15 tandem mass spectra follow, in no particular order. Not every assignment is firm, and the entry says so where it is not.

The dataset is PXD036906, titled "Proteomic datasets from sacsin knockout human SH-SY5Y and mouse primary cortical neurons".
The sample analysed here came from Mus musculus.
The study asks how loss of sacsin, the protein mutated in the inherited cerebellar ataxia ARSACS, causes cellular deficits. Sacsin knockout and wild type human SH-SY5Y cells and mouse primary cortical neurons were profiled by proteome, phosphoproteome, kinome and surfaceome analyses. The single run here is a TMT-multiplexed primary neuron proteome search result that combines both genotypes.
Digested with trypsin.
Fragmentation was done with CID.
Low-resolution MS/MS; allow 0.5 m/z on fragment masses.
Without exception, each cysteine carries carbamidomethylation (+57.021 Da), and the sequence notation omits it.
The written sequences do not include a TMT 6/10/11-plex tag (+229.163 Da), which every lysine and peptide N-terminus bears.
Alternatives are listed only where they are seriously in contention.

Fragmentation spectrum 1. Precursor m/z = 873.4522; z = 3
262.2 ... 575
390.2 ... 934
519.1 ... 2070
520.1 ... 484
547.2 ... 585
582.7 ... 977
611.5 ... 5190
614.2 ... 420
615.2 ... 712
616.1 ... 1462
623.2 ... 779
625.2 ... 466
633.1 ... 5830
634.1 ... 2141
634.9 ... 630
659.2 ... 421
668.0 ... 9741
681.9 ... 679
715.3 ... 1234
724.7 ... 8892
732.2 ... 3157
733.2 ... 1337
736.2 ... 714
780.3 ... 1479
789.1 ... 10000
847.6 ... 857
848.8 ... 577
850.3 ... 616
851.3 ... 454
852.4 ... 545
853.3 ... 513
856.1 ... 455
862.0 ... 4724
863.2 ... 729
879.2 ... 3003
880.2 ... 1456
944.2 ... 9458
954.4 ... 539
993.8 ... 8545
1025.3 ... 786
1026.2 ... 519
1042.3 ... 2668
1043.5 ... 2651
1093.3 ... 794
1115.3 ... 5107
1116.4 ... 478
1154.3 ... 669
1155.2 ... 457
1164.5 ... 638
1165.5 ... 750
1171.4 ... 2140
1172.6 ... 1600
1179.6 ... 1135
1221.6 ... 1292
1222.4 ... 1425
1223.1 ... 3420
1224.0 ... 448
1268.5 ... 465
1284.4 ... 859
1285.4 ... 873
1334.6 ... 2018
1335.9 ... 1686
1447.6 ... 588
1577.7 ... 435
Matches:
1. FFVLNNEAGLLEYFVNEQSR (prob. 99%)
Mass error: -1.2 ppm
Bond coverage: 15 of 19
Protein: Oxysterol-binding protein-related protein 11 (Osbpl11, Q8CI95)
Species: Mus musculus
Observed mass: 2617.335 Da
What each peak is: 390.2 y3, 519.1 y4, 520.1 y4 M+1, 582.7 b8++, 615.2 y5-H2O, 616.1 y5-NH3, 623.2 b3, 633.1 y5, 634.1 y5 M+1, 668.0 b10++, 724.7 b11++, 732.2 y6, 733.2 y6 M+1, 736.2 b4, 780.3 b12-H2O++ or b12-NH3++, 789.1 b12++, 850.3 b5, 879.2 y7, 880.2 y7 M+1, 944.2 b14++, 993.8 b15++, 1025.3 y8-NH3, 1026.2 y8-NH3 M+1, 1042.3 y8, 1093.3 b7, 1115.3 b17++, 1154.3 y9-NH3, 1155.2 y9-NH3 M+1, 1164.5 b8, 1171.4 y9, 1221.6 b9, 1222.4 b19++, 1284.4 y10, 1285.4 y10 M+1, 1334.6 b10, 1447.6 b11

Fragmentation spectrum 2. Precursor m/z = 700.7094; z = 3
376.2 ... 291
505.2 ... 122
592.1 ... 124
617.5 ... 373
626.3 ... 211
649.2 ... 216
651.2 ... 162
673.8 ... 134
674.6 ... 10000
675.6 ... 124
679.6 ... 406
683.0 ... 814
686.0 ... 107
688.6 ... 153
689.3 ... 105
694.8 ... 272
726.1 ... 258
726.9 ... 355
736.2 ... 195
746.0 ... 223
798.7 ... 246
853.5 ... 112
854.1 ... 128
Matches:
1. EVSELSETFISGSEK (prob. 90%)
Mass error: +1.1 ppm
Bond coverage: 4 of 14
Protein: GRIP and coiled-coil domain-containing protein 2 (Gcc2, Q8CHG3)
Species: Mus musculus
Observed mass: 2099.106 Da
What each peak is: 376.2 y1, 626.3 b9++, 649.2 y4, 674.6 b4 or b10-NH3++, 683.0 b10++, 694.8 parent-H2O+++

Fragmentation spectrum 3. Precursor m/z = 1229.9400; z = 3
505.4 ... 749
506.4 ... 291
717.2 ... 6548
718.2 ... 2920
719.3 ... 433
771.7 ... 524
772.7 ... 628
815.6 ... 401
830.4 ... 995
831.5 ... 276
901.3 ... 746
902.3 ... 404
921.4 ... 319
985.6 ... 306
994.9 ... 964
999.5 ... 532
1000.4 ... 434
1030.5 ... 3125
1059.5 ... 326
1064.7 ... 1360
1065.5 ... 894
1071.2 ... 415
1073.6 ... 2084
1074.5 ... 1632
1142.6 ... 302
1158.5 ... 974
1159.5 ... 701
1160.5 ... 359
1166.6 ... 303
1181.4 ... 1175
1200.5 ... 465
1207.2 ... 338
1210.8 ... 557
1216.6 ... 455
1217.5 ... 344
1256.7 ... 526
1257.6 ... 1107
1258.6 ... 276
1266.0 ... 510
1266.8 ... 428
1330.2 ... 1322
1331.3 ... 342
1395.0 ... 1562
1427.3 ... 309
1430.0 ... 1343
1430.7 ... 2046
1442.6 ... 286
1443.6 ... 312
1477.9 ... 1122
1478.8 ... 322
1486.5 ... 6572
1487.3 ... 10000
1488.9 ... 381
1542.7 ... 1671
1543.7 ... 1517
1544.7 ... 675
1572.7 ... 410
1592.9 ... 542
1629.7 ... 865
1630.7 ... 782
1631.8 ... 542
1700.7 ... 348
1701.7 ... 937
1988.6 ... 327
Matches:
1. HYELAGVAEGWEEGTEASPSTVQEAIPDKE (prob. 99%)
Mass error: -0.3 ppm
Bond coverage: 12 of 29
Protein: Huntingtin-interacting protein 1 (Hip1, Q8VD75)
Species: Mus musculus
Observed mass: 3686.798 Da
What each peak is: 717.2 y4, 718.2 y4 M+1, 771.7 y12++, 830.4 y5, 831.5 y5 M+1, 901.3 y6, 902.3 y6 M+1, 994.9 y17++ or b16++, 999.5 b7, 1030.5 y7, 1059.5 y18++, 1064.7 b18-H2O++, 1073.6 b18++, 1158.5 y8, 1159.5 y8 M+1, 1181.4 b9-H2O, 1257.6 y9, 1258.6 y9 M+1, 1266.0 b22++, 1395.0 y24++, 1430.0 b25++, 1442.6 b11, 1443.6 b11 M+1, 1486.5 b26++, 1542.7 y12, 1629.7 y13, 1630.7 y13 M+1

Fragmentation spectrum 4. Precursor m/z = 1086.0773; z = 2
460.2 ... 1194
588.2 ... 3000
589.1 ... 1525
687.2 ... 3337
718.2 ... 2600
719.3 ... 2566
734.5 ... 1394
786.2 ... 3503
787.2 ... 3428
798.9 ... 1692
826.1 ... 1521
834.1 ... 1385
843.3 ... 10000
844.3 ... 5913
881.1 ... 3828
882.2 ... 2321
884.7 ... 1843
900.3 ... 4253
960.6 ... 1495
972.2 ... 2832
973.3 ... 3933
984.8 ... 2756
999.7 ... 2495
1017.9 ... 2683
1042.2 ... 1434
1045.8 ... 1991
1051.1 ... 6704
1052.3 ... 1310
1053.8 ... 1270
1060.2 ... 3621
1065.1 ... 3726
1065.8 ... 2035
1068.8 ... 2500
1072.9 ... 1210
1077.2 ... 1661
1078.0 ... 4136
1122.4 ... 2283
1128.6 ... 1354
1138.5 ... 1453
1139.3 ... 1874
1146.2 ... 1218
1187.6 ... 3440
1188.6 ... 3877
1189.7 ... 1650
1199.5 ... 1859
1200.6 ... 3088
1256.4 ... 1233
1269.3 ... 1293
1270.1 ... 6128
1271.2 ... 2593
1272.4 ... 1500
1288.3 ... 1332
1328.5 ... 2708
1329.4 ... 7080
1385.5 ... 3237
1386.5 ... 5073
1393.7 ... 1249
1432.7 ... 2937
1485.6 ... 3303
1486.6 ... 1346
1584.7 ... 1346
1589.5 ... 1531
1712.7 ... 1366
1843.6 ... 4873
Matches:
1. VMQVVNWLEGPGSEQLR (prob. 99%)
Mass error: -0.3 ppm
Bond coverage: 8 of 16
Protein: SEC14 domain and spectrin repeat-containing protein 1 (Sestd1, Q80UK0)
Species: Mus musculus
Observed mass: 2170.140 Da
What each peak is: 460.2 b2, 588.2 b3, 589.1 b3 M+1, 687.2 b4, 786.2 y7, 826.1 y8-NH3, 843.3 y8, 844.3 y8 M+1, 900.3 b6, 972.2 y9, 1077.2 parent-H2O++, 1199.5 b8, 1328.5 b9, 1385.5 y12

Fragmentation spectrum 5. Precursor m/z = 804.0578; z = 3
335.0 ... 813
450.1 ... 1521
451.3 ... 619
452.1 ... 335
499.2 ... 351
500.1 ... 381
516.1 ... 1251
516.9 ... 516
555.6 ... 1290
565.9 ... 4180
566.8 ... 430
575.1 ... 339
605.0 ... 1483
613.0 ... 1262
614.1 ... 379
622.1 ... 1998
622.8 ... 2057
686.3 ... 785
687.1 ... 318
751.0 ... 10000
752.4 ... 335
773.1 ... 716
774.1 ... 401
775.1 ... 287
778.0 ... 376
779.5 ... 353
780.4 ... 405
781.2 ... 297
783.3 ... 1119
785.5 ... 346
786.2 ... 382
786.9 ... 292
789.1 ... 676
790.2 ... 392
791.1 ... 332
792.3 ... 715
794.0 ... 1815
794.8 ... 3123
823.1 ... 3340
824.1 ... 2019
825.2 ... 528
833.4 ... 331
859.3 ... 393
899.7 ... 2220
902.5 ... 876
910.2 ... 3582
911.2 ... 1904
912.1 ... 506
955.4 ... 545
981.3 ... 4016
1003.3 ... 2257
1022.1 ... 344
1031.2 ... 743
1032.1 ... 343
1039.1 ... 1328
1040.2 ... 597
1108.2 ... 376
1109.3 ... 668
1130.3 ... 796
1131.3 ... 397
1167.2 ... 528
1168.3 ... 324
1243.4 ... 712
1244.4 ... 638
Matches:
1. ECQAALEVLQESPLYDCR (prob. 99%)
Mass error: +0.3 ppm
Bond coverage: 11 of 17
Protein: GDNF family receptor alpha-2 (Gfra2, O08842)
Species: Mus musculus
Observed mass: 2409.152 Da
What each peak is: 335.0 y2, 450.1 y3, 451.3 y3 M+1, 516.1 b7++, 565.9 b8++, 613.0 y4, 614.1 y4 M+1, 622.8 b9++, 686.3 b10++, 751.0 b11++, 789.1 b5, 790.2 b5 M+1, 794.8 b12++, 823.1 y6, 824.1 y6 M+1, 899.7 b14++, 902.5 b6, 910.2 y7, 911.2 y7 M+1, 981.3 b15++, 1003.3 a7, 1031.2 b7, 1032.1 b7 M+1, 1039.1 y8, 1040.2 y8 M+1, 1130.3 b8, 1131.3 b8 M+1, 1167.2 y9, 1168.3 y9 M+1, 1243.4 b9, 1244.4 b9 M+1

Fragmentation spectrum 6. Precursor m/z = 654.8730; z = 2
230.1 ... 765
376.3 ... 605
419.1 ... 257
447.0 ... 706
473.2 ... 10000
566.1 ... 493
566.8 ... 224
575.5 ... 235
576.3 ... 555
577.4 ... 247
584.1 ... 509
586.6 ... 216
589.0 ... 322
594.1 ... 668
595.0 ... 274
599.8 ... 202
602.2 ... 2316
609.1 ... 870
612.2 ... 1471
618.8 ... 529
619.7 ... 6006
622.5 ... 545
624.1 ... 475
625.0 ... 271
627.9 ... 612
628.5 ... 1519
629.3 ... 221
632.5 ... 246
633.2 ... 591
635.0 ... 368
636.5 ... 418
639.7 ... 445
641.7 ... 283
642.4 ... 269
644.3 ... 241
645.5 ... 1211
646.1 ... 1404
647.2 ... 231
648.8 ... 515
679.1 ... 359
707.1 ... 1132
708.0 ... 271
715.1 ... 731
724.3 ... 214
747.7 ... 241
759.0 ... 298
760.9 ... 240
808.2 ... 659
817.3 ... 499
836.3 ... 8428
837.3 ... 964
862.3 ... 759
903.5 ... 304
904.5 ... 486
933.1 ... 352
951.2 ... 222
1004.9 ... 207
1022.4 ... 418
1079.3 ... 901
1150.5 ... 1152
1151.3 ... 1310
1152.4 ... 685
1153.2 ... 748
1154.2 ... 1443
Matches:
1. GCFLEPK (prob. 99%)
Mass error: +0.1 ppm
Bond coverage: 5 of 6
Protein: Glycerophosphocholine phosphodiesterase GPCPD1 (Gpcpd1, Q8C0L9)
Species: Mus musculus
Observed mass: 1307.731 Da
What each peak is: 419.1 a2, 447.0 b2, 473.2 y2, 566.1 a3, 584.1 y3-H2O, 594.1 b3, 595.0 b3 M+1, 602.2 y3, 645.5 parent-H2O++, 707.1 b4, 708.0 b4 M+1, 715.1 y4, 836.3 b5, 837.3 b5 M+1, 862.3 y5, 1022.4 y6

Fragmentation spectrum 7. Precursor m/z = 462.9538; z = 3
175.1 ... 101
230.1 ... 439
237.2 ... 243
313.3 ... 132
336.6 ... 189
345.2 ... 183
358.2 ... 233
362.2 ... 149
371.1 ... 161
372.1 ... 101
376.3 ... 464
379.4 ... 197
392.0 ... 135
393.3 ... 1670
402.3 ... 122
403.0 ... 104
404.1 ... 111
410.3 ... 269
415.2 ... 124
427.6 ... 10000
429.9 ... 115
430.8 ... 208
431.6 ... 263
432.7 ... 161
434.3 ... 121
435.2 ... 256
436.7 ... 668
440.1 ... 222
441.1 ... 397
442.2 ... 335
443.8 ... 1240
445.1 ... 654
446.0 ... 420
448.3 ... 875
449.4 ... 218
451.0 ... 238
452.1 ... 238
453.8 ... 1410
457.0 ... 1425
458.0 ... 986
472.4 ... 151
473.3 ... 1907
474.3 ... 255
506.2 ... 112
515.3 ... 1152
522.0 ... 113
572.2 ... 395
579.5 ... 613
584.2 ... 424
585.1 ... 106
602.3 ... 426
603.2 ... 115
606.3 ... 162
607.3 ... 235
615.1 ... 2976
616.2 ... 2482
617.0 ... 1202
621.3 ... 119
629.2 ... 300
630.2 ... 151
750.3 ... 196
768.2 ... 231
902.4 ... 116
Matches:
1. QTLGREPK (prob. 99%)
Mass error: -0.1 ppm
Bond coverage: 6 of 7
Protein: BTB/POZ domain-containing protein KCTD2 (Kctd2, Q8CEZ0)
Species: Mus musculus
Observed mass: 1385.840 Da
What each peak is: 237.2 y2++, 376.3 y1, 393.3 b5++, 441.1 b2-H2O, 457.0 parent-H2O+++, 473.3 y2, 474.3 y2 M+1, 515.3 y7++, 572.2 b3, 602.3 y3, 603.2 y3 M+1, 629.2 b4, 630.2 b4 M+1

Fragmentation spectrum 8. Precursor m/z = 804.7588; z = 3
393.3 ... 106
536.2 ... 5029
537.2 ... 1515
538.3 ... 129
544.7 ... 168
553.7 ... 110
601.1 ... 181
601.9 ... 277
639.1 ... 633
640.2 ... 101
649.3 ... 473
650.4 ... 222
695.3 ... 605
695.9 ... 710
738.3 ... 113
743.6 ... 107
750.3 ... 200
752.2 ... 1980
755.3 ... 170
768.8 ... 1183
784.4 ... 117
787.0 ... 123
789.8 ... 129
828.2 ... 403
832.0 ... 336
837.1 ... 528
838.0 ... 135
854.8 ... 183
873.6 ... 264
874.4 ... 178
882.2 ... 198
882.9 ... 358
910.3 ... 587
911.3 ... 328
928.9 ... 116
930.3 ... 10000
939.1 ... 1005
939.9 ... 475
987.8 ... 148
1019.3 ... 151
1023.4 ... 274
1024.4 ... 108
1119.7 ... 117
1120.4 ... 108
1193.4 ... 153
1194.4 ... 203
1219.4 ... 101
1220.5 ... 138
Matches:
1. YPIACANSIGLLCTIPYTR (prob. 99%)
Mass error: +0.1 ppm
Bond coverage: 6 of 18
Protein: HECT domain E3 ubiquitin protein ligase 4 (Hectd4, E9Q2E4)
Species: Mus musculus
Observed mass: 2411.255 Da
What each peak is: 536.2 y4, 537.2 y4 M+1, 639.1 b10++, 649.3 y5, 650.4 y5 M+1, 695.3 b11++, 750.3 y6, 752.2 b12++, 832.0 b13++, 873.6 b14-H2O++, 882.9 b14++, 910.3 y7, 911.3 y7 M+1, 930.3 b15-H2O++, 939.1 b15++, 1023.4 y8, 1024.4 y8 M+1

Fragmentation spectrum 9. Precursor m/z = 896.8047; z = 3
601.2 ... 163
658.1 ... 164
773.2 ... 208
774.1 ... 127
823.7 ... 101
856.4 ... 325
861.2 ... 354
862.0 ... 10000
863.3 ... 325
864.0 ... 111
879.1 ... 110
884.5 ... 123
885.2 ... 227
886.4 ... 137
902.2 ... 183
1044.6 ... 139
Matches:
1. EFTAGQTGGPQQNTGVLDGPQK (prob. 60%)
Observed mass: 2687.392 Da
What each peak is: 863.3 b6

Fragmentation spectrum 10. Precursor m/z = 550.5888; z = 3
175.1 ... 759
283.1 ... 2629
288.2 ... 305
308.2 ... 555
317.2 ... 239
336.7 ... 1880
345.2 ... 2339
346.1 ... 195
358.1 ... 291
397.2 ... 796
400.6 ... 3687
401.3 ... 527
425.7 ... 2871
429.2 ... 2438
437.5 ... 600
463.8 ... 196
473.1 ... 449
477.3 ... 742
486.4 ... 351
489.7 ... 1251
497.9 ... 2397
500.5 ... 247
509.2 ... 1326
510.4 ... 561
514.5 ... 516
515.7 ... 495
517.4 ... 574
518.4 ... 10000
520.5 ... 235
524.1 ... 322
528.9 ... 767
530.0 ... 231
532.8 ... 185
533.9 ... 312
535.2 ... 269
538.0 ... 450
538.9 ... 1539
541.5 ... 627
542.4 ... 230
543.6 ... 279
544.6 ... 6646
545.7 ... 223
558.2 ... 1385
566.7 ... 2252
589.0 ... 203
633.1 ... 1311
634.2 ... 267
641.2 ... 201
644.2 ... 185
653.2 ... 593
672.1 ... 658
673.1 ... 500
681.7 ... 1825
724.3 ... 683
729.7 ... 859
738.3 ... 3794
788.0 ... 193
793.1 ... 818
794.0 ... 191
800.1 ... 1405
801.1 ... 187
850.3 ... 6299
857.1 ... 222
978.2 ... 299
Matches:
1. GACPGQGCCQGLR (prob. 99%)
Mass error: +0.6 ppm
Bond coverage: 11 of 12
Protein: Slit homolog 1 protein (Slit1, Q80TR4)
Species: Mus musculus
Observed mass: 1648.745 Da
What each peak is: 175.1 y1, 288.2 y2, 336.7 b5++, 345.2 y3, 358.1 b2, 397.2 y6++, 400.6 b6++, 425.7 y7++, 429.2 b7++, 473.1 y4, 489.7 y8++, 509.2 b8++, 518.4 y9++, 544.6 parent-H2O+++, 566.7 y10++, 633.1 y5, 634.2 y5 M+1, 653.2 b10++, 681.7 b11++, 738.3 b12++, 793.1 y6, 794.0 y6 M+1, 800.1 b6, 801.1 b6 M+1, 850.3 y7

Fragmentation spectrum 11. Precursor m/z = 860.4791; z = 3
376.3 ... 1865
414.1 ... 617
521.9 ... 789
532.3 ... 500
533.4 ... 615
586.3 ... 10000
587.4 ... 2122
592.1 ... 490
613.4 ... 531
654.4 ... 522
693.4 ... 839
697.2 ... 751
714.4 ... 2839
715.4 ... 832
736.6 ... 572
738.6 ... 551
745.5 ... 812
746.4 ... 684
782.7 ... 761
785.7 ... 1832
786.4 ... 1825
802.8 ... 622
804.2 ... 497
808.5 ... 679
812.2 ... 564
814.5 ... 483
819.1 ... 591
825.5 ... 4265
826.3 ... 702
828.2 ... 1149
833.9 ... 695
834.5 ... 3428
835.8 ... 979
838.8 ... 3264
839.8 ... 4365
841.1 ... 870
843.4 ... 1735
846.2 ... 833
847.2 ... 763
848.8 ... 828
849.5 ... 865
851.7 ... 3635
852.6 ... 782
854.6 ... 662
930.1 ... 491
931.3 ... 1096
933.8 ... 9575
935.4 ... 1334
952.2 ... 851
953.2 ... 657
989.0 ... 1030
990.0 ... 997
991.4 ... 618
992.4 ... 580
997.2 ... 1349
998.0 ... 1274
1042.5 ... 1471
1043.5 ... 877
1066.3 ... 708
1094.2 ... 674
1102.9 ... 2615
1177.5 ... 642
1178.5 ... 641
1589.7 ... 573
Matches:
1. AIAQSGTAISSWSVNYQPLK (prob. 90%)
Mass error: -0.2 ppm
Bond coverage: 11 of 19
Protein: Neuroligin-2 (Nlgn2, Q69ZK9)
Species: Mus musculus
Observed mass: 2578.415 Da
What each peak is: 376.3 y1, 414.1 b2, 586.3 y3, 587.4 y3 M+1, 613.4 b4, 714.4 y4, 715.4 y4 M+1, 745.5 b13++, 785.7 b14-H2O++, 825.5 y12++, 843.4 b15-H2O++ or b15-NH3++, 851.7 b15++, 854.6 parent-H2O+++, 933.8 b16++, 991.4 y6, 1042.5 b9, 1043.5 b9 M+1, 1102.9 b19++, 1177.5 y8

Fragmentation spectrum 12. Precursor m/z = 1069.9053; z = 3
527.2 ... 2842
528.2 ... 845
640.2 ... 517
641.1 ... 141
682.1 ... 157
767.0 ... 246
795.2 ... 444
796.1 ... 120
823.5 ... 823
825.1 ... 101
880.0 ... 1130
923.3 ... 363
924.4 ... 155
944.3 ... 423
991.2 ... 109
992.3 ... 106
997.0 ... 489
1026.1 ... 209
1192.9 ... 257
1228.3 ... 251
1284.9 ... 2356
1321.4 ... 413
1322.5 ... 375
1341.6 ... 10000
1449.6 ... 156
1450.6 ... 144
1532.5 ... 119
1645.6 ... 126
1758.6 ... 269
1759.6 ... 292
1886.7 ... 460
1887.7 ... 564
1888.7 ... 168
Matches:
1. QEYVELGDQQLLLQPGDEVAIIPPISGG (prob. 90%)
Mass error: +0.8 ppm
Bond coverage: 10 of 27
Protein: Molybdopterin synthase sulfur carrier subunit (Mocs2, Q9Z224)
Species: Mus musculus
Observed mass: 3206.694 Da
What each peak is: 527.2 y6, 528.2 y6 M+1, 640.2 y7, 641.1 y7 M+1, 823.5 b12++, 880.0 b13++, 923.3 y10, 924.4 y10 M+1, 944.3 b14++, 991.2 b6, 1192.9 b19++, 1228.3 b20++, 1284.9 b21++, 1321.4 y14, 1322.5 y14 M+1, 1341.6 b22++, 1449.6 y15, 1450.6 y15 M+1, 1532.5 b11, 1645.6 b12, 1758.6 b13, 1759.6 b13 M+1, 1886.7 b14, 1887.7 b14 M+1

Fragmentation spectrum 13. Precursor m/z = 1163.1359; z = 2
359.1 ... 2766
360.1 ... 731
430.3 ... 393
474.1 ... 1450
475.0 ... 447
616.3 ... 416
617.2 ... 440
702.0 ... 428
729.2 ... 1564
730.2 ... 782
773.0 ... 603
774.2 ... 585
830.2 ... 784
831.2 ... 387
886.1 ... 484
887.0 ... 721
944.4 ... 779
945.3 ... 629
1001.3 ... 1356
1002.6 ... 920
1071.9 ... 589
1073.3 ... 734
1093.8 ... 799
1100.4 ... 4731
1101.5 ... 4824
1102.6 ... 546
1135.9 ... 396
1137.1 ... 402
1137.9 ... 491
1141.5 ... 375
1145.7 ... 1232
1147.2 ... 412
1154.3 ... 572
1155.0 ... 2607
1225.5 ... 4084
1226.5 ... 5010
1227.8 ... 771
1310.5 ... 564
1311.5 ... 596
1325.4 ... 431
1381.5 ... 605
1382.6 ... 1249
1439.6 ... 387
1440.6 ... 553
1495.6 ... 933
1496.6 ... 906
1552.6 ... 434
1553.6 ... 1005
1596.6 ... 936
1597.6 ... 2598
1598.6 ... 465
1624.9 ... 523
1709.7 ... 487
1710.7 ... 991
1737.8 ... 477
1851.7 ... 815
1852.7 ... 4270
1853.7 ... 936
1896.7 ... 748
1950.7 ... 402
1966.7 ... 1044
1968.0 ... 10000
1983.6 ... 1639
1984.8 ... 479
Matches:
1. ISWLTNGVPIEIALDDPSR (prob. 99%)
Mass error: -0.3 ppm
Bond coverage: 12 of 18
Protein: Neuronal cell adhesion molecule (Nrcam, Q810U4)
Species: Mus musculus
Observed mass: 2324.257 Da
What each peak is: 359.1 y3, 360.1 y3 M+1, 474.1 y4, 475.0 y4 M+1, 616.3 b3, 702.0 y6, 729.2 b4, 730.2 b4 M+1, 773.0 y7, 830.2 b5, 831.2 b5 M+1, 944.4 b6, 1001.3 b7, 1100.4 b8, 1155.0 parent-NH3++, 1225.5 y11, 1310.5 b10, 1381.5 y13, 1439.6 b11, 1495.6 y14, 1496.6 y14 M+1, 1552.6 b12, 1596.6 y15, 1709.7 y16, 1851.7 b15, 1966.7 b16

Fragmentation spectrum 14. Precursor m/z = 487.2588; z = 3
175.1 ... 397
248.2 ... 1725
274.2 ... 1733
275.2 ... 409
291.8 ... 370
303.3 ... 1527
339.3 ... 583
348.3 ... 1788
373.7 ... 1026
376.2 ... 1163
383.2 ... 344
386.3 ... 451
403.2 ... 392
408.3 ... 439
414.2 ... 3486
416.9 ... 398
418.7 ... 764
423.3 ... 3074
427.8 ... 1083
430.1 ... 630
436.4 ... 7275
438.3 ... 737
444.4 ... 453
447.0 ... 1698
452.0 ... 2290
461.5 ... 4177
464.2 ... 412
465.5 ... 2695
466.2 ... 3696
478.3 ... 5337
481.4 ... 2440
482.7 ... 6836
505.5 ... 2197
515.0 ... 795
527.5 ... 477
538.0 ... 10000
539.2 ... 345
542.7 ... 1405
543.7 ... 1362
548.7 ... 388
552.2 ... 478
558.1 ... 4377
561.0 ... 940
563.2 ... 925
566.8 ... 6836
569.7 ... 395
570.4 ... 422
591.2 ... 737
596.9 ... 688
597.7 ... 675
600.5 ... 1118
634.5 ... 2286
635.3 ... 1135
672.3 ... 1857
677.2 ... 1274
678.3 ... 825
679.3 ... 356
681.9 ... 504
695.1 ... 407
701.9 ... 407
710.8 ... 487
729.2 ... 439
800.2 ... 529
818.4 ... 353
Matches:
1. HAEQMEEK (prob. 95%)
Mass error: +0.2 ppm
Bond coverage: 4 of 7
Protein: Golgin subfamily A member 4 (Golga4, Q91VW5)
Species: Mus musculus
Observed mass: 1458.755 Da
What each peak is: 348.3 b4++, 376.2 y1, 383.2 y4++, 478.3 b6++, 481.4 parent-H2O+++, 505.5 y2, 542.7 b7++, 634.5 y3

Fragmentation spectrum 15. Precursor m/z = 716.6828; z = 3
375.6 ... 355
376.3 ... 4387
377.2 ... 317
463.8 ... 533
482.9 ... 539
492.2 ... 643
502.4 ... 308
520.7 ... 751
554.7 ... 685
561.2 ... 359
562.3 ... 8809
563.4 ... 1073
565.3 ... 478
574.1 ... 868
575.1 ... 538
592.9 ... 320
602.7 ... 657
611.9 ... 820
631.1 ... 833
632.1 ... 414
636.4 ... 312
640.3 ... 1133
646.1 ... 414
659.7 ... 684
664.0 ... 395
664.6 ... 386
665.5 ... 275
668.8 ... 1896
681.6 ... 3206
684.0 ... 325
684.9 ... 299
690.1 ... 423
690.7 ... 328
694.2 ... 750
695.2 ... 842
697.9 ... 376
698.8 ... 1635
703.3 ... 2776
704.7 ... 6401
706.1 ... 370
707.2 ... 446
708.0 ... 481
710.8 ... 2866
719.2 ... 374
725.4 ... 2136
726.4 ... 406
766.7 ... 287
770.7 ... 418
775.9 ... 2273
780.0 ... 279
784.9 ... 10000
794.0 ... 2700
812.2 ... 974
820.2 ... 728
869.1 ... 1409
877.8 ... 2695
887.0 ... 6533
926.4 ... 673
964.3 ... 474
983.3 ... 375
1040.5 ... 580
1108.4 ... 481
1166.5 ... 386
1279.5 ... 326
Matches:
1. NSGSGSTGSGSGGGGSYWK (prob. 99%)
Mass error: -0.9 ppm
Bond coverage: 11 of 18
Protein: Microtubule cross-linking factor 3 (Mtcl3, Q6NZL0)
Species: Mus musculus
Observed mass: 2147.027 Da
What each peak is: 376.3 y1, 377.2 y1 M+1, 554.7 b11++, 562.3 y2, 563.4 y2 M+1, 574.1 b12-H2O++, 592.9 y10++, 611.9 b13++, 631.1 b14-H2O++, 636.4 y11++, 640.3 b14++, 668.8 b15++, 703.3 b16-H2O++, 710.8 parent-H2O+++, 719.2 b6, 725.4 y3, 726.4 y3 M+1, 784.9 b17-H2O++, 794.0 b17++, 812.2 y4, 820.2 b7, 869.1 y5, 877.8 b18-H2O++, 887.0 b18++, 926.4 y6, 964.3 b9, 1040.5 y8, 1108.4 b11, 1279.5 b14